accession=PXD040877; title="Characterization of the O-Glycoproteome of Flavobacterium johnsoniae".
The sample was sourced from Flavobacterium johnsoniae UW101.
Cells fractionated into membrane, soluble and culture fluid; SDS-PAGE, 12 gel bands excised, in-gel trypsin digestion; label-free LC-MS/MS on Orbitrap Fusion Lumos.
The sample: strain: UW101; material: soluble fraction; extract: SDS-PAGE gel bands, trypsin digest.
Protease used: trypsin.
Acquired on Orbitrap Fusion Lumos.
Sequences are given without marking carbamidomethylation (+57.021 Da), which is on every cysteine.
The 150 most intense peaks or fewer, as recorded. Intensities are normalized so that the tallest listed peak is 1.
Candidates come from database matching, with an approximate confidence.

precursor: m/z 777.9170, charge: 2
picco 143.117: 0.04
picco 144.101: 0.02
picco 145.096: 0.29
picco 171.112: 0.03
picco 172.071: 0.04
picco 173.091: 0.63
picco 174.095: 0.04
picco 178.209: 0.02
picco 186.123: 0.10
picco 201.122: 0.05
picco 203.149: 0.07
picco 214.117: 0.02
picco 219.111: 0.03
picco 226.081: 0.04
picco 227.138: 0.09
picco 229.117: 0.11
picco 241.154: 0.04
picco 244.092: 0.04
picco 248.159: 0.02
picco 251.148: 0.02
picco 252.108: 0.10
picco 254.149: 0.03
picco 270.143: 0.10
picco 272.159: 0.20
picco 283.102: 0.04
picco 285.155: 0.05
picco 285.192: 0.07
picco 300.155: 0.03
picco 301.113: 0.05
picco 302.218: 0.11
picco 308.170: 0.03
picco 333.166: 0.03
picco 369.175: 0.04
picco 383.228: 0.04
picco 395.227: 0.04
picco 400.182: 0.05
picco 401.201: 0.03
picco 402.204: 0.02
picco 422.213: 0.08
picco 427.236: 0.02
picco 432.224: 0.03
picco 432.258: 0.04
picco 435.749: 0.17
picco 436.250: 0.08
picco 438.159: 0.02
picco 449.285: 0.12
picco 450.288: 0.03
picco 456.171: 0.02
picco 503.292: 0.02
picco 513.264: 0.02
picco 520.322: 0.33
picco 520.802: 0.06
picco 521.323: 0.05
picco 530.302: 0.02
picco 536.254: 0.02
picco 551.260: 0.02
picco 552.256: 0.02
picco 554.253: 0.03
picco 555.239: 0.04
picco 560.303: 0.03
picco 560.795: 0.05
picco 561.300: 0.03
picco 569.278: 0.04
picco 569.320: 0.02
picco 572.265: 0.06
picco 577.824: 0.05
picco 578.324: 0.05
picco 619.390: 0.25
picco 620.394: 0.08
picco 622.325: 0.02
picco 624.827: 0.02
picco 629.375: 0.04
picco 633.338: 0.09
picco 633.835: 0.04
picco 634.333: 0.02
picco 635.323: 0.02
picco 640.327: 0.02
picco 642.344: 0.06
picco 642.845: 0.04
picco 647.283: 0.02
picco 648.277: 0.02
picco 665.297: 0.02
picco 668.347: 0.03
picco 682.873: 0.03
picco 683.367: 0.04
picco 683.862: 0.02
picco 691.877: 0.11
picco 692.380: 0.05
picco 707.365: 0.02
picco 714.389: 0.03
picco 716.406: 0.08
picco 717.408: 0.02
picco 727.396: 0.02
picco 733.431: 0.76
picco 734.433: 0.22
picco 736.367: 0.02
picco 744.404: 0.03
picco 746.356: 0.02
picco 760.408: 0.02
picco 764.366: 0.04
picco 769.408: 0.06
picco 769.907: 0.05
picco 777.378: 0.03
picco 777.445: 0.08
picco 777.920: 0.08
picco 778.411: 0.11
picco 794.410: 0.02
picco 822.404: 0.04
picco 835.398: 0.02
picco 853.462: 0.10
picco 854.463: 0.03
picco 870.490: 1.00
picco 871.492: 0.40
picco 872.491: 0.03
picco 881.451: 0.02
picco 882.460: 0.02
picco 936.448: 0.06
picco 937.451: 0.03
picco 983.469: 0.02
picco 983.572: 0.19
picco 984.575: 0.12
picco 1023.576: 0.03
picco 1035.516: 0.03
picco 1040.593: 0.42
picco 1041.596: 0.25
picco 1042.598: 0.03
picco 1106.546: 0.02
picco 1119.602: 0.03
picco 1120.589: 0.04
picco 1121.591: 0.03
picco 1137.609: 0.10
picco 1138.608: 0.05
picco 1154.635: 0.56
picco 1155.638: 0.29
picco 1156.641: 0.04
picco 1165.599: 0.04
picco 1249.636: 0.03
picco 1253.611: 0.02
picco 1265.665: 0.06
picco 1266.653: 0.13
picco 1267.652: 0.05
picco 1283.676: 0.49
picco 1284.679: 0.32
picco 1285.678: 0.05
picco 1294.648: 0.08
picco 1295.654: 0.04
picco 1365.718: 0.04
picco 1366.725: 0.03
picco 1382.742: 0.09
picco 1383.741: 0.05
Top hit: TAVENGLHNVAFVR[Dimethyl]
Confidence in the match: 90%
PTMs: dimethylation on R14
Elemental formula: C69H111N21O20
From protein: tRNA (guanine-N(7)-)-methyltransferase (trmB, A5FKA8)
Order taken from the database: none
Peaks accounted for:
203.149	y1
302.218	y2
449.285	y3
520.322	y4
619.390	y5
733.431	y6
870.490	y7
435.749	y7++
983.572	y8
1040.593	y9
520.802	y9++
1154.635	y10
577.824	y10++
1283.676	y11
642.344	y11++
1382.742	y12
691.877	y12++
727.396	y13++
173.091	b2
272.159	b3
401.201	b4
572.265	b6
822.404	b8
936.448	b9
1035.516	b10
1106.546	b11
1253.611	b12
186.123	y1-NH3
285.192	y2-NH3
432.258	y3-NH3
503.292	y4-NH3
716.406	y6-NH3
853.462	y7-NH3
427.236	y7-NH3++
1023.576	y9-NH3
1137.609	y10-NH3
1265.665	y11-H2O
1266.653	y11-NH3
633.338	y11-H2O++
1365.718	y12-NH3
682.873	y12-H2O++
683.367	y12-NH3++
254.149	b3-H2O
554.253	b6-H2O
555.239	b6-NH3
145.096	a2
794.410	a8
769.408	precursor-NH3++
777.920	precursor++
143.117	int AV-CO
171.112	int AV
172.071	int NG
201.122	int VE-CO
214.117	int NV
219.111	int AF
226.081	int EN-H2O
229.117	int VE
244.092	int EN
251.148	int LH
252.108	int HN
283.102	int ENG-H2O
285.155	int NGL
300.155	int AVE
301.113	int ENG
308.170	int GLH
400.182	int VENG
422.213	int NGLH
432.224	int NVAF
174.095	b2 isotope
436.250	y7++ isotope
450.288	y3 isotope
521.323	y4 isotope
578.324	y10++ isotope
620.394	y5 isotope
633.835	y11-H2O++ isotope
634.333	y11-H2O++ 2nd isotope
642.845	y11++ isotope
692.380	y12++ isotope
717.408	y6-NH3 isotope
734.433	y6 isotope
769.907	precursor-NH3++ isotope
854.463	y7-NH3 isotope
871.492	y7 isotope
872.491	y7 2nd isotope
937.451	b9 isotope
984.575	y8 isotope
1041.596	y9 isotope
1042.598	y9 2nd isotope
1138.608	y10-NH3 isotope
1155.638	y10 isotope
1156.641	y10 2nd isotope
1267.652	y11-NH3 isotope
1284.679	y11 isotope
1285.678	y11 2nd isotope
1366.725	y12-NH3 isotope
1383.741	y12 isotope